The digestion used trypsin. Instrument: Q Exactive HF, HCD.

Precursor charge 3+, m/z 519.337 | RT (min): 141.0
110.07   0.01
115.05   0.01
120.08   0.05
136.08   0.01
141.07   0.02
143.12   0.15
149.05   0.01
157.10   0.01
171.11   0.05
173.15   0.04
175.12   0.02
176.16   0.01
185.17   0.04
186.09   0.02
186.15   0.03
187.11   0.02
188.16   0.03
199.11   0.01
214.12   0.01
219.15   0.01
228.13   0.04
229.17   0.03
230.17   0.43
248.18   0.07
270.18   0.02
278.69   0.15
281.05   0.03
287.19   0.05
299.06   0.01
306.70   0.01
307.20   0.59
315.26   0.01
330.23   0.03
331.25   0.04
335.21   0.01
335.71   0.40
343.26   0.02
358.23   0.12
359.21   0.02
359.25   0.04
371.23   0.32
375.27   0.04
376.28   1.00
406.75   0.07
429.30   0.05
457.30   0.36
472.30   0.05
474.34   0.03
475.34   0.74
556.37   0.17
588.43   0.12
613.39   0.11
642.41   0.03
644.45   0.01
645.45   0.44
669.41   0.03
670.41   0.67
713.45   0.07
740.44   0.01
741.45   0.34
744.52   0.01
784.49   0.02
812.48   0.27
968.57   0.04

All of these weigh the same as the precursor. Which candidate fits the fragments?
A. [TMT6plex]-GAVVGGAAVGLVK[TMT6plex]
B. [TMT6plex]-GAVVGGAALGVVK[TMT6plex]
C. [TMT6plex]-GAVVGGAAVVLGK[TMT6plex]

A, namely [TMT6plex]-GAVVGGAAVGLVK[TMT6plex]. b and y ions matched: 14 for A, 11 for B and 11 for C.

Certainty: almost certain
Identified fragments: {"y1+ +K[TMT6plex]": 376.28, "y2+ +V": 475.34, "y3+ +L": 588.43, "y4+ +G": 645.45, "y5+ +V": 744.52, "b1+ +[TMT6plex]-G": 287.19, "b2+ +A": 358.23, "b3+ +V": 457.30, "b4+ +V": 556.37, "b5+ +G": 613.39, "b6+ +G": 670.41, "b7+ +A": 741.45, "b8+ +A": 812.48, "b10+ +VG": 968.57, "y1-NH3+": 359.25, "a2+": 330.23, "a3+": 429.30, "a6+": 642.41, "a7+": 713.45, "a8+": 784.49, "int. GG": 115.05, "int. AV-CO": 143.12, "int. VG": 157.10, "int. AV": 171.11, "int. GGA": 186.09, "int. VGG": 214.12, "int. AVG": 228.13, "int. AVV": 270.18, "tag ion": 230.17}